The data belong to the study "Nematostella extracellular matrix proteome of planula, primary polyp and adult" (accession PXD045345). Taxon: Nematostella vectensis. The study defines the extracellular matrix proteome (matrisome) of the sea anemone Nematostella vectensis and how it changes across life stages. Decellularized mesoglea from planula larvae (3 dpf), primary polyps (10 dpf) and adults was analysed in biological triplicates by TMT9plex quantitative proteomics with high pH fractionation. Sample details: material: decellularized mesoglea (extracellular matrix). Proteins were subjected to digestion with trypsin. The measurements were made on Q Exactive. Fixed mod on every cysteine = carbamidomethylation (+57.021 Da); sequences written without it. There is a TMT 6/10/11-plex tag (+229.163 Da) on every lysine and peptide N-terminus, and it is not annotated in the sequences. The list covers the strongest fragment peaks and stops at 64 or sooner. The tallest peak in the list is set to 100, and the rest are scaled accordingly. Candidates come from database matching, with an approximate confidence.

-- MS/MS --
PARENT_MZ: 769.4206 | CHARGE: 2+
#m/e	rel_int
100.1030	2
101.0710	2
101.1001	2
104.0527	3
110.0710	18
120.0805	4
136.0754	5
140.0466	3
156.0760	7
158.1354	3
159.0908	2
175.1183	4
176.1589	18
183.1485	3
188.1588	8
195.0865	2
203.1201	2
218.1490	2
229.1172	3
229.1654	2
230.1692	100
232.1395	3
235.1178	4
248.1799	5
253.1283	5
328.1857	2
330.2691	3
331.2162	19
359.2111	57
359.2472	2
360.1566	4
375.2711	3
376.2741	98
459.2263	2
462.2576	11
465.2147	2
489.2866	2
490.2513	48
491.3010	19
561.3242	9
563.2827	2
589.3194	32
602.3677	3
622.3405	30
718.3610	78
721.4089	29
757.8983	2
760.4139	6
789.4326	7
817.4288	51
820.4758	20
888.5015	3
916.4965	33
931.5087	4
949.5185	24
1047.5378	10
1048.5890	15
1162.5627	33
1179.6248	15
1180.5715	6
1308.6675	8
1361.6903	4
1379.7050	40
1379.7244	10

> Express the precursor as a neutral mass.
With 1.00728 as the proton mass, (m/z − 1.00728) × 2 = 1536.827 Da.

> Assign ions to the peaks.
376.2741 (y_1 +K); 491.3010 (y_2 +D); 622.3405 (y_3 +M); 721.4089 (y_4 +V); 820.4758 (y_5 +V); 949.5185 (y_6 +E); 1048.5890 (y_7 +V); 1179.6248 (y_8 +M); 359.2111 (b_1 +E); 490.2513 (b_2 +M); 589.3194 (b_3 +V); 718.3610 (b_4 +E); 817.4288 (b_5 +V); 916.4965 (b_6 +V); 1047.5378 (b_7 +M); 1162.5627 (b_8 +D); 359.2472 (y_1-NH3); 931.5087 (y_6-H2O); 331.2162 (a_1); 462.2576 (a_2); 561.3242 (a_3); 789.4326 (a_5); 888.5015 (a_6); 760.4139 (parent-H2O²⁺); 229.1172 (int VE); 328.1857 (int VEV); 360.1566 (int MVE); 459.2263 (int MVEV); 104.0527 (immonium M); 230.1692 (intact tag)

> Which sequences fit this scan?
- EMVEVVMDK (confident)

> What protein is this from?
Tubulin alpha chain (NEMVEDRAFT_v1g92610, A7RT99), residues 113 to 121.

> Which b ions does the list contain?
b1, b2, b3, b4, b5, b6, b7 and b8.